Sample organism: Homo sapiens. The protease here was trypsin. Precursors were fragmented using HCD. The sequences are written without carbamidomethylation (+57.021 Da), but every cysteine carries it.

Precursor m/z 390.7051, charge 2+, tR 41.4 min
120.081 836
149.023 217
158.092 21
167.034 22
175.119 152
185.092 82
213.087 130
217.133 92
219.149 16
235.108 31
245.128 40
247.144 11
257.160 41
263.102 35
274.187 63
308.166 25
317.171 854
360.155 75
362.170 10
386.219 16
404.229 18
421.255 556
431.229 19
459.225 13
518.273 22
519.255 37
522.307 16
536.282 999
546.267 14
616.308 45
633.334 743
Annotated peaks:
m/z 536.28: y4
m/z 317.17: y5²⁺
m/z 120.08: immonium F
m/z 633.33: y5
m/z 421.26: y3
m/z 175.12: y1
m/z 213.09: int PD
m/z 217.13: a2
m/z 185.09: int PD-CO
m/z 360.16: b3
m/z 274.19: y2
m/z 616.31: y5-NH3
m/z 257.16: y2-NH3
m/z 245.13: b2
m/z 519.26: y4-NH3
m/z 263.10: int DF
m/z 235.11: int DF-CO
m/z 308.17: y5-H2O²⁺
m/z 518.27: y4-H2O
m/z 158.09: y1-NH3
m/z 404.23: y3-NH3
m/z 219.15: int FV-CO
m/z 459.23: int PDFV
m/z 247.14: int FV
m/z 362.17: int DFV
Possible sequences:
#1 FPDFVR	confident, 99%
Mods: none
Formula: C38H53N9O9
Bond coverage: 5 of 5
Protein's organism: Homo sapiens